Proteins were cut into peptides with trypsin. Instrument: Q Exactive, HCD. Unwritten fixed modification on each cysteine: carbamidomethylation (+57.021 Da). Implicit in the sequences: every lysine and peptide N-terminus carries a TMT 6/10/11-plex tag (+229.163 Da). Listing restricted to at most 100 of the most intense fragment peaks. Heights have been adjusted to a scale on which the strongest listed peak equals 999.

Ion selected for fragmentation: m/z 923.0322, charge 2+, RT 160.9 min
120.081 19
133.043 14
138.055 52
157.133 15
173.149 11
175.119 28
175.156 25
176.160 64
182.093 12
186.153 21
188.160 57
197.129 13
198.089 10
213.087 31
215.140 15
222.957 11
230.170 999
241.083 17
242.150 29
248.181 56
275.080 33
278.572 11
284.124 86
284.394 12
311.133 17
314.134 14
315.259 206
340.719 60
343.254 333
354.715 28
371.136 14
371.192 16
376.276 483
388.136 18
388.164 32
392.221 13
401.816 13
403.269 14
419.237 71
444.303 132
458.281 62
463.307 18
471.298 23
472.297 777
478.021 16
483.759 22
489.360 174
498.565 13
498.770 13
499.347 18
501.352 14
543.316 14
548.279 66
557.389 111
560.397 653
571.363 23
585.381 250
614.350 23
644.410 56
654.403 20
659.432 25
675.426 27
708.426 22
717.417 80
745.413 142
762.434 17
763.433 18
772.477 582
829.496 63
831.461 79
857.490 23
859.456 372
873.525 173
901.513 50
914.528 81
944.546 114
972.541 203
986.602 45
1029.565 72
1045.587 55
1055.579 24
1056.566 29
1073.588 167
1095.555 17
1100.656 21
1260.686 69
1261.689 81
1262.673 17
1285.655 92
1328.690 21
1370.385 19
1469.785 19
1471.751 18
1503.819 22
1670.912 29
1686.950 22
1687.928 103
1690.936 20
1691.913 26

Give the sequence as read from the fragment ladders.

Charge 2+ and m/z 923.0322 put the neutral mass of the precursor at 1844.050 Da.

The y series goes from the C-terminus, and its starting value is water plus a proton (19.018):
y1 376.276: +357.258 = K(+229.16)
y2 489.360: +113.084 = L/I
y3 560.397: +71.037 = A
y4 675.426: +115.029 = D
y5 772.477: +97.051 = P
y6 873.525: +101.048 = T
y7 986.602: +113.077 = L/I
y8 1100.656: +114.054 = N
y9 1260.686: +160.030 = C(+57.02)
Difference between MH+ and the last y ion: 584.37 = a gap, left open

b series (read from the N-terminus; start 1.007, a proton):
b1 343.254: +342.247 = L/I with the terminal +229.16
b2 472.297: +129.043 = E
b3 585.381: +113.084 = L/I
b4 745.413: +160.032 = C(+57.02)
b5 859.456: +114.043 = N
b6 972.541: +113.085 = L/I
b7 1073.588: +101.047 = T
b ion 1469.785: +396.197 = a gap, left open
From the end of the b ladder to the whole peptide (MH+, less water): 357.26 = K(+229.16)

The peptide in the match is LEICNLTPDALK, at 1844.048 Da by calculation. Caveat: nothing in these steps tells L from I.

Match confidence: high, 99%
Marked peaks: 376.28: y1; 489.36: y2; 560.40: y3; 675.43: y4; 772.48: y5; 873.53: y6; 986.60: y7; 1100.66: y8; 1260.69: y9; 343.25: b1; 472.30: b2; 585.38: b3; 745.41: b4; 859.46: b5; 972.54: b6; 1073.59: b7; 1469.79: b11; 1055.58: b7-H2O; 1056.57: b7-NH3; 315.26: a1; 444.30: a2; 557.39: a3; 717.42: a4; 831.46: a5; 944.55: a6; 1045.59: a7; 197.13: internal LT-H2O; 213.09: internal PD; 215.14: internal LT; 275.08: internal CN; 284.12: internal PDA; 314.13: internal TPD; 388.16: internal ICN; 133.04: C(cam) immonium; 230.17: intact tag; 1261.69: y9 M+1